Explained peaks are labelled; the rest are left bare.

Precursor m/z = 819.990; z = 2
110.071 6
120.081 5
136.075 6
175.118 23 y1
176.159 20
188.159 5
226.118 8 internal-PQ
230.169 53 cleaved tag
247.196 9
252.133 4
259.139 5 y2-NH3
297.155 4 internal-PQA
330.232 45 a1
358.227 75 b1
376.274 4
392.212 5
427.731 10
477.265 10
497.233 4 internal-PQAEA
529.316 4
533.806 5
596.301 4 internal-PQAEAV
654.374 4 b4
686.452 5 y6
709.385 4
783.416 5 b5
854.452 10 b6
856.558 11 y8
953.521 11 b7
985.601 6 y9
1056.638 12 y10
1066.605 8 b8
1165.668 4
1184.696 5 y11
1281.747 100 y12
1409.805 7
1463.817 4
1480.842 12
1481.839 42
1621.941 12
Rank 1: [TMT6plex]-QPQAEAVLLALTR (99%)
Modified residues: a TMT 6/10/11-plex tag on the N-terminus
Calculated monoisotopic mass: 1637.9667 Da
Bonds covered: 9 of 12
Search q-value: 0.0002
From protein: G-protein coupled receptors family 1 profile domain-containing protein (NEMVEDRAFT_v1g244471, A7SDA7)
Location: 672-684
Observed mass: 1637.965 Da
Order not fixed by the main ion series: L9-T12

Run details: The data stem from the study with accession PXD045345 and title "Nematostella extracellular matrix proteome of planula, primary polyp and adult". The sample comes from Nematostella vectensis. Conditions of this sample: material: decellularized mesoglea (extracellular matrix). Digestion: trypsin. Note that the instrument was Q Exactive.